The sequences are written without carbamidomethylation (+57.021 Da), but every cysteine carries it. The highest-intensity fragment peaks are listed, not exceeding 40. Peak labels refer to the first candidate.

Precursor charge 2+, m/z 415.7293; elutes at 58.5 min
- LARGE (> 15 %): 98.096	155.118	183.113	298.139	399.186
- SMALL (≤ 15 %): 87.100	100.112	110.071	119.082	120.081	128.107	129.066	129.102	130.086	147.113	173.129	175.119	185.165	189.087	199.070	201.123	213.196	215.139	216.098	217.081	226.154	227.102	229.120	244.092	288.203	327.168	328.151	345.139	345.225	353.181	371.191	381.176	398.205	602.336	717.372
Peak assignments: y1 +R at 175.119, y3 +LG at 345.225, y5 +AW at 602.336, y6 +D at 717.372, b2 +LD at 229.120, a2 at 201.123
Interpretation: LDAWLGR
Match confidence: strong, 90%
Lower-ranked matches: -
Mods: none
Molecular formula: C38H59N11O10
Monoisotopic mass: 829.4446 Da
Cleavages seen: 4 of 6
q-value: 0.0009
Protein's organism: Cupriavidus metallidurans
Observed mass: 829.444 Da
Order taken from the database: A3-W4, L5-G6

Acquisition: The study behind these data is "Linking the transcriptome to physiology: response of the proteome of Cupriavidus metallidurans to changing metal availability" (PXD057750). Species of origin: Cupriavidus metallidurans CH34. Recorded for this sample: medium: Tris-buffered mineral salt medium with sodium gluconate. The proteins underwent trypsin digestion. Tandem mass spectra were obtained on Orbitrap Exploris 480 by means of HCD fragmentation.